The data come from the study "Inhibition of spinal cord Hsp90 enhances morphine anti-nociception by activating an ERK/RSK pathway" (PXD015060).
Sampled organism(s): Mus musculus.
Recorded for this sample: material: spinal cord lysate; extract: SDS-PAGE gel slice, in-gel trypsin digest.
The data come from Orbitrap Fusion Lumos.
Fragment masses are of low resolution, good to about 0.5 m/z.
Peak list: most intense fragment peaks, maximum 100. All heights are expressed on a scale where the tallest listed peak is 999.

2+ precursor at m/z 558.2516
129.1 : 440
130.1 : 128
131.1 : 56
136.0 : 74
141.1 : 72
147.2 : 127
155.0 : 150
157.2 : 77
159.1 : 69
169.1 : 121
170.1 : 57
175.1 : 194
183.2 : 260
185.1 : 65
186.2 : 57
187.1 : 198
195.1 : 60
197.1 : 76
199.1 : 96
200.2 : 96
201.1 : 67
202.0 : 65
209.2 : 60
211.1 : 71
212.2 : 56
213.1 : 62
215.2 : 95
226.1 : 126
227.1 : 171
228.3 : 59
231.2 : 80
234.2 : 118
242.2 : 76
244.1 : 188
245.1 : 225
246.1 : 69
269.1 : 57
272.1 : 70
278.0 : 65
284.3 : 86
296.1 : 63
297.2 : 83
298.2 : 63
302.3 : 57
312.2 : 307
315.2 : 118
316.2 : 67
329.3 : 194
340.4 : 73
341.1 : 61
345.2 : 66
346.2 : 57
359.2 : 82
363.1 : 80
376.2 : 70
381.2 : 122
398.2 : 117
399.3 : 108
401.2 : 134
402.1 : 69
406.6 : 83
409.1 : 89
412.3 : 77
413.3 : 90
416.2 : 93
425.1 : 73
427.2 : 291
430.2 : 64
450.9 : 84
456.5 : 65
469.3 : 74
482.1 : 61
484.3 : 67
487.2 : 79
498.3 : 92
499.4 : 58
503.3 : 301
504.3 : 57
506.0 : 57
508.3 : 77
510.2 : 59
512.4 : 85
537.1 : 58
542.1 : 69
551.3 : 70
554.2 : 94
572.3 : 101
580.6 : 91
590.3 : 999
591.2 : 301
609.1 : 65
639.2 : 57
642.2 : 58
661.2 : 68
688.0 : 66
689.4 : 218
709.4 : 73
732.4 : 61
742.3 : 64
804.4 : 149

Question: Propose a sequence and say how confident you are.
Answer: (-nh3)-QAEDVSSSGPR (prob. 99%)

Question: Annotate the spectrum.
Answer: 175.1 -> y1, 272.1 -> y2, 329.3 -> y3, 416.2 -> y4, 503.3 -> y5, 590.3 -> y6, 689.4 -> y7, 804.4 -> y8, 183.2 -> b2, 312.2 -> b3, 427.2 -> b4, 398.2 -> y4-H2O, 409.1 -> b4-H2O, 508.3 -> b5-H2O, 155.0 -> a2, 504.3 -> y5 isotope, 591.2 -> y6 isotope

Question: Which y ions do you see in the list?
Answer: y1, y2, y3, y4, y5, y6, y7 and y8.

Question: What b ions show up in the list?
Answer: b2, b3 and b4.

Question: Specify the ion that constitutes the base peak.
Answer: Peak m/z 590.3 -> y6: the last 6 residues (SSSGPR), charge 1+.

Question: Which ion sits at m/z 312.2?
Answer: m/z 312.2 is labelled b3, which refers to the first 3 residues (QAE), charge 1+.